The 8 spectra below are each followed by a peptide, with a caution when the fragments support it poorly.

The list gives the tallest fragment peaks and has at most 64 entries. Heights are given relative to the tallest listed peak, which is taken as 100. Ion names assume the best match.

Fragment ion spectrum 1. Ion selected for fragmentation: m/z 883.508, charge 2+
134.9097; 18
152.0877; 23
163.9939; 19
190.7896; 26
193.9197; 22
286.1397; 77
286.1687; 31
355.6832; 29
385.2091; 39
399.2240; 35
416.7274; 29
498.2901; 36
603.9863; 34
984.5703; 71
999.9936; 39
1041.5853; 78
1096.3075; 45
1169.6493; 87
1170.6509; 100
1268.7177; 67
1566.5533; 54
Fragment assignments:
286.1397: b_3+
385.2091: b_4+
498.2901: b_5+
984.5703: y_10+
1041.5853: y_11+
1169.6493: y_13+
1170.6509: y_13+ M+1
1268.7177: y_14+
First choice: GEVVLVGAGPGDAGLLTLK (prob. 90%)
Molecular formula: C79H136N20O25; Theoretical neutral mass: 1764.9985 Da; Measured neutral mass: 1765.001 Da; Stretches of unproven order: G1-V3, G7-A8, P10-K19

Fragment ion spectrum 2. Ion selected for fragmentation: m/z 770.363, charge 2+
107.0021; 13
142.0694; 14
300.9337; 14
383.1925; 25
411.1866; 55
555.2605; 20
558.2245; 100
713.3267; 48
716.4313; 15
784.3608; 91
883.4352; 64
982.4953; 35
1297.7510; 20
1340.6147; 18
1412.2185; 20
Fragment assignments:
383.1925: a_4+
411.1866: b_4+
555.2605: y_4+
558.2245: b_5+
713.3267: y_6+
784.3608: y_7+
883.4352: y_8+
982.4953: y_9+
1340.6147: y_12-NH3+
First choice: (pyro)-QADLM(ox)VVAGTC(cam)FTK (prob. 90%)
Molecular formula: C66H106N16O22S2; Theoretical neutral mass: 1538.7109 Da; Measured neutral mass: 1538.711 Da; Stretches of unproven order: Q1-L4, G9-T10, C11-K14

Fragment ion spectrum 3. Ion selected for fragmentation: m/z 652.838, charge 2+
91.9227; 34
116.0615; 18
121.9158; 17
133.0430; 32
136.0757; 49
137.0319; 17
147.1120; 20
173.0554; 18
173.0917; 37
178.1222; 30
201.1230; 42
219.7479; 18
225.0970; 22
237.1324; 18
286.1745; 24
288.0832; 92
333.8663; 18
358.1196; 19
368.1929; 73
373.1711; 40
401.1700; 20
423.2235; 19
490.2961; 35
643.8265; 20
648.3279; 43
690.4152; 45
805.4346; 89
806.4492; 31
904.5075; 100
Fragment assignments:
173.0554: b_2+
201.1230: internal TV
288.0832: b_3+
373.1711: a_4+
401.1700: b_4+
490.2961: y_4+
643.8265: parent-H2O++
690.4152: y_6+
805.4346: y_7+
904.5075: y_8+
First choice: GDDIVDTVTLTR (prob. 99%)
Molecular formula: C54H93N15O22; Theoretical neutral mass: 1303.6620 Da; Measured neutral mass: 1303.661 Da; Stretches of unproven order: G1-D2, T7-V8, T9-R12

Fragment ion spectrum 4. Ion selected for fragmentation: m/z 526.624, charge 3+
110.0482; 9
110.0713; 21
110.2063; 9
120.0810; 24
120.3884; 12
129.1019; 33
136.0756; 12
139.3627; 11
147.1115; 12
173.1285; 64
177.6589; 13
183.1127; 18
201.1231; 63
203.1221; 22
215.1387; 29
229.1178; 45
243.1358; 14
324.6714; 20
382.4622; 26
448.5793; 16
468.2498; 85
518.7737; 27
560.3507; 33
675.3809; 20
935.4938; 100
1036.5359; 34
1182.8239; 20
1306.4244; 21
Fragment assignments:
136.0756: Y immonium
173.1285: a_2+
183.1127: b_2-H2O+
201.1231: b_2+
215.1387: internal LT
229.1178: internal VE
243.1358: internal EL
468.2498: y_8++
518.7737: y_9++
560.3507: y_5+
675.3809: y_6+
935.4938: y_8+
1036.5359: y_9+
First choice: VTVELTPYDLSKGR (prob. 90%)
Molecular formula: C70H116N18O23; Theoretical neutral mass: 1576.8461 Da; Measured neutral mass: 1576.850 Da; Stretches of unproven order: V1-T2, V3-L5, P7-Y8, L10-R14

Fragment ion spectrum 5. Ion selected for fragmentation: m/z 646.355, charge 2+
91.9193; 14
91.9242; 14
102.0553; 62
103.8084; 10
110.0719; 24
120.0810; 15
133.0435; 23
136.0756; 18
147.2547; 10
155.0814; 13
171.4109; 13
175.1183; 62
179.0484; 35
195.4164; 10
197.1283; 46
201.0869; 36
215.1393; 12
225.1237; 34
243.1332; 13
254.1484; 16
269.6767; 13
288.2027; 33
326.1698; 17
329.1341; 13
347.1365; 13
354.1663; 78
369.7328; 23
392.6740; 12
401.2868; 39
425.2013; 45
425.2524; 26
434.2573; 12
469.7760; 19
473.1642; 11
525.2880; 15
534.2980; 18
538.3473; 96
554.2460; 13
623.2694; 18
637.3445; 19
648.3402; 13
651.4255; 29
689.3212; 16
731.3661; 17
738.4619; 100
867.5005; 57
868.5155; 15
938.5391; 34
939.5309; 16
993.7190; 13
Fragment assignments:
102.0553: E immonium
110.0719: H immonium
175.1183: y_1+
197.1283: a_2+
201.0869: internal EA
215.1393: internal LE-CO
225.1237: b_2+
243.1332: internal LE
288.2027: y_2+
326.1698: a_3+
354.1663: b_3+
369.7328: y_6++
401.2868: y_3+
425.2013: b_4+
425.2524: y_7-H2O++
434.2573: y_7++
469.7760: y_8++
525.2880: y_9-H2O++
534.2980: y_9++
538.3473: y_4+
554.2460: b_5+
623.2694: b_6-H2O+
637.3445: parent-H2O++
651.4255: y_5+
738.4619: y_6+
867.5005: y_7+
938.5391: y_8+
First choice: (pyro)-QLEAESIHIIR (prob. 99%)
Molecular formula: C57H94N16O18; Theoretical neutral mass: 1290.6932 Da; Measured neutral mass: 1290.695 Da; Stretches of unproven order: Q1-L2

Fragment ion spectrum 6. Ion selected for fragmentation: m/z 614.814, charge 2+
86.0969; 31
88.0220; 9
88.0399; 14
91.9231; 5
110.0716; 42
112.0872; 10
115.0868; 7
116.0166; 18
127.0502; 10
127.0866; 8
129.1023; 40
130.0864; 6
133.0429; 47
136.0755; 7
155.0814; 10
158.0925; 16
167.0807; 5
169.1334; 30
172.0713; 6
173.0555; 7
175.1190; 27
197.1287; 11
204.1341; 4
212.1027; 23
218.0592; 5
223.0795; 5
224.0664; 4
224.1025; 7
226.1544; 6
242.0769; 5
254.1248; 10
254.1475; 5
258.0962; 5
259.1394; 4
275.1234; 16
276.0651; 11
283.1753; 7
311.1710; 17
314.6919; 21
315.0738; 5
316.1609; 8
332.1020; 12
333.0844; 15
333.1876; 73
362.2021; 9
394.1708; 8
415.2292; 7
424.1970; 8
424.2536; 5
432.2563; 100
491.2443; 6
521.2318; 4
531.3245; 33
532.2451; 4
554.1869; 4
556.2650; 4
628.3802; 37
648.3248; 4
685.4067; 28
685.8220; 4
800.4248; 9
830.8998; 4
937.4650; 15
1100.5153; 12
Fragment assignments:
86.0969: L/I immonium
129.1023: y_1-H2O+
130.0864: y_1-NH3+
136.0755: Y immonium
204.1341: y_2+
362.2021: y_4+
491.2443: y_5+
937.4650: y_9+
1100.5153: y_10+
First choice: KYGFEIEGTGK (prob. 90%)
Molecular formula: C56H85N13O18; Theoretical neutral mass: 1227.6136 Da; Measured neutral mass: 1227.613 Da; Stretches of unproven order: G3-I6, G8-T9, G10-K11

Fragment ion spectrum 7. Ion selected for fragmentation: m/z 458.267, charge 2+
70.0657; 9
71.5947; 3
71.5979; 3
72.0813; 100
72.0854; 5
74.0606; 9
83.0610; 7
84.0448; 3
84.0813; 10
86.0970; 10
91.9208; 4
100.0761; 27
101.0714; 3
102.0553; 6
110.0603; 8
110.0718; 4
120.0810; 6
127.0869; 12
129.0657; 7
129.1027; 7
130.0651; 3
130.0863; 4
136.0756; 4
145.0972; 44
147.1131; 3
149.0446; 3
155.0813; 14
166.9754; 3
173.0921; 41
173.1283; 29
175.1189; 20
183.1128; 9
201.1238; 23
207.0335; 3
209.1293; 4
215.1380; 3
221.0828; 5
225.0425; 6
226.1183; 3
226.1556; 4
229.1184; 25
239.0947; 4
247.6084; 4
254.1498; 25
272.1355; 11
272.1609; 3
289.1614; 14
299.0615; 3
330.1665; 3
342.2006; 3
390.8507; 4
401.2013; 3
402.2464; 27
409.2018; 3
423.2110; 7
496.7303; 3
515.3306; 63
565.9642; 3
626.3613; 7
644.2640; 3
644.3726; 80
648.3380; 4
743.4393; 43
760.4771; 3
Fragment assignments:
74.0606: T immonium
86.0970: L/I immonium
175.1189: y_1+
201.1238: a_2+
229.1184: b_2+
272.1355: y_2-NH3+
289.1614: y_2+
330.1665: b_3+
401.2013: b_4+
402.2464: y_3+
515.3306: y_4+
First choice: DLTALLNR (prob. 80%)
Measured neutral mass: 914.519 Da

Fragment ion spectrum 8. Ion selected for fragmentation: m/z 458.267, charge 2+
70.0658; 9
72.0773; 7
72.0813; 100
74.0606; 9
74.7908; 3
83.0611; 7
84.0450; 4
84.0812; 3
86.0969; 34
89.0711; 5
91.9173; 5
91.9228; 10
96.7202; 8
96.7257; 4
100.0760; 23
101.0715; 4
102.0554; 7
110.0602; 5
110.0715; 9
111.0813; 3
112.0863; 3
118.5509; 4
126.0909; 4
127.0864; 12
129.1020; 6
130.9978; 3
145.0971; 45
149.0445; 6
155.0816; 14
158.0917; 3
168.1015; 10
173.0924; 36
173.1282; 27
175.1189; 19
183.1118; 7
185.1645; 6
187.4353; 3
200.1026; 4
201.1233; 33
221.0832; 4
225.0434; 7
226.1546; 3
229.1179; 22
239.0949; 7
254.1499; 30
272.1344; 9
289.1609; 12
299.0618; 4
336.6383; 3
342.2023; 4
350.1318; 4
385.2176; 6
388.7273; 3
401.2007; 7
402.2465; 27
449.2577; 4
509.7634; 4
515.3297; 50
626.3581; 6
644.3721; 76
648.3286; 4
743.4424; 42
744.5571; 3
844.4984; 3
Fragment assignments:
74.0606: T immonium
86.0969: L/I immonium
112.0863: R-NH3 immonium
158.0917: y_1-NH3+
175.1189: y_1+
201.1233: a_2+
229.1179: b_2+
272.1344: y_2-NH3+
289.1609: y_2+
385.2176: y_3-NH3+
401.2007: b_4+
402.2465: y_3+
449.2577: parent-H2O++
515.3297: y_4+
First choice: DLTALLNR (prob. 80%)
Measured neutral mass: 914.519 Da

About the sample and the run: Digested with trypsin. Measured on Q Exactive (HCD).